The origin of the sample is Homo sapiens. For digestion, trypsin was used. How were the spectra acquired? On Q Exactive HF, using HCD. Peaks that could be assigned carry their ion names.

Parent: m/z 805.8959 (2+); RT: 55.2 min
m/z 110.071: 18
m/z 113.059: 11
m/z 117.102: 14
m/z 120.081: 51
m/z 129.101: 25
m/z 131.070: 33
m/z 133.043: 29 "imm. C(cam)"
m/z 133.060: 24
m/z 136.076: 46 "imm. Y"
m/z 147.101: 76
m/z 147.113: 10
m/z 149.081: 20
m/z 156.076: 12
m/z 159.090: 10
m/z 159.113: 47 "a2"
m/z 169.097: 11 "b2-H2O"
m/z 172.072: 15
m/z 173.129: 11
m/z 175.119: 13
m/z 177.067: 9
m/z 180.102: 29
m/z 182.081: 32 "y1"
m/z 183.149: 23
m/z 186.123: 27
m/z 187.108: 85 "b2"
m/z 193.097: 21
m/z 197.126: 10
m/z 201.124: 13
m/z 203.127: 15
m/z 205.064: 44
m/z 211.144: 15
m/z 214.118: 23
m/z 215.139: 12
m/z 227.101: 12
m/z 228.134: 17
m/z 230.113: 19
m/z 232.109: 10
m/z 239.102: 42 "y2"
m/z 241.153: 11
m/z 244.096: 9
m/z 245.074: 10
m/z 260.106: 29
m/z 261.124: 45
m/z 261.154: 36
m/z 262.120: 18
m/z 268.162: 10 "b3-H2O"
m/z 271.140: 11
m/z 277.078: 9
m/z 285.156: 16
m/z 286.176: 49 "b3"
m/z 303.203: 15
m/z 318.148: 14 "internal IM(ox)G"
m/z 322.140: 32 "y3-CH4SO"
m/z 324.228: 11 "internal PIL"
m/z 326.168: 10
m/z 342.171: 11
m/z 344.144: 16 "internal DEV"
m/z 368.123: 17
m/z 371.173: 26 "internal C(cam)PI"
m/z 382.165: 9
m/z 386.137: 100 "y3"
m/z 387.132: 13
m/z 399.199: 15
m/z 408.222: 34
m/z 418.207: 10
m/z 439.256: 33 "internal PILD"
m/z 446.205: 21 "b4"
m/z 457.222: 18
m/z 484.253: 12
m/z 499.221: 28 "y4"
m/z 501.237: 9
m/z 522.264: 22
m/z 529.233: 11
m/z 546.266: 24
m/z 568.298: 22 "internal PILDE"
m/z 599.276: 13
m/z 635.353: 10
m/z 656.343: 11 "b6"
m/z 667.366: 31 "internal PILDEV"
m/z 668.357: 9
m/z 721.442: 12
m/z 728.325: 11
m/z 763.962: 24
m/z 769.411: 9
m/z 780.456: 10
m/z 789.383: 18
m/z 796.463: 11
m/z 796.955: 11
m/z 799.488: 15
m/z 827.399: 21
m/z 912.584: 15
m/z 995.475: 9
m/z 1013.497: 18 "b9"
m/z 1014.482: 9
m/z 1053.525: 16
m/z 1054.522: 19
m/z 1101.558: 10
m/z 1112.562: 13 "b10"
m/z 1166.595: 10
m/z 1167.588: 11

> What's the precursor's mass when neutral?
Neutral mass = 2 × (m/z − 1.00728) = 1609.777 Da.

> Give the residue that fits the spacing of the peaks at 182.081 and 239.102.
The spacing of 57.021 matches glycine (G), whose residue mass is 57.021.

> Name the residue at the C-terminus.
Residue: tyrosine (Y).

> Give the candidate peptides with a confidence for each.
SVVC(cam)PILDEVIM(ox)GY
Conf.: 0.99